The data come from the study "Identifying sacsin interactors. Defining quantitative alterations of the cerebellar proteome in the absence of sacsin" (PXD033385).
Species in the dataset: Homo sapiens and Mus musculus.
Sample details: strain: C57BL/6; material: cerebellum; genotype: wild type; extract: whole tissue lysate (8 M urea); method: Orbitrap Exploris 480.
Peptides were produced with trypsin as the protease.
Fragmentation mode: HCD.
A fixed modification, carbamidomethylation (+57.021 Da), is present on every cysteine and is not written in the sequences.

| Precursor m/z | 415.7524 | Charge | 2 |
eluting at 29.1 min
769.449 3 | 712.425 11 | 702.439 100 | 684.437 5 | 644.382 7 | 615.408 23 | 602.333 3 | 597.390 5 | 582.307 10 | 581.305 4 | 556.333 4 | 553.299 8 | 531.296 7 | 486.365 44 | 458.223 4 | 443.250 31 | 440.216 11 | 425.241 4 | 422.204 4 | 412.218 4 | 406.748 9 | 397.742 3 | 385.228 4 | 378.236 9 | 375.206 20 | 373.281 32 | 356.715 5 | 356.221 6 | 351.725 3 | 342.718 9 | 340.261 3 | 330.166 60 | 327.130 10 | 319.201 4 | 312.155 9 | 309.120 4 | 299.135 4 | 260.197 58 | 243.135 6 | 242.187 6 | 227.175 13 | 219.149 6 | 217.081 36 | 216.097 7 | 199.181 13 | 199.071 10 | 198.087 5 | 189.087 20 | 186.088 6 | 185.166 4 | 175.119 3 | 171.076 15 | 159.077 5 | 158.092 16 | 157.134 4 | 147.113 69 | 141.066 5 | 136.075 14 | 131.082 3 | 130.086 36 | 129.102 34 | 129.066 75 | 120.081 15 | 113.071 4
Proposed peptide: GASEILLK, about even; GASEIILK, about even
I/L variants: identical fragment masses.
Peak assignments (best match):
m/z 147.113: y(1)
m/z 260.197: y(2)
m/z 373.281: y(3)
m/z 486.365: y(4)
m/z 615.408: y(5)
m/z 702.439: y(6)
m/z 351.725: y(6)^2
m/z 129.066: b(2)
m/z 216.097: b(3)
m/z 458.223: b(5)
m/z 129.102: y(1)-H2O
m/z 130.086: y(1)-NH3
m/z 242.187: y(2)-H2O
m/z 597.390: y(5)-H2O
m/z 342.718: y(6)-H2O^2
m/z 378.236: y(7)-H2O^2
m/z 198.087: b(3)-H2O
m/z 327.130: b(4)-H2O
m/z 440.216: b(5)-H2O
m/z 553.299: b(6)-H2O
m/z 406.748: precursor-H2O^2
m/z 131.082: int. AS-CO
m/z 141.066: int. AS-H2O
m/z 159.077: int. AS
m/z 189.087: int. SE-CO
m/z 199.071: int. SE-H2O
m/z 199.181: int. IL-CO
m/z 217.081: int. SE
m/z 227.175: int. IL
m/z 243.135: int. EI
m/z 312.155: int. SEI-H2O
m/z 330.166: int. SEI
m/z 340.261: int. ILL
m/z 443.250: int. SEIL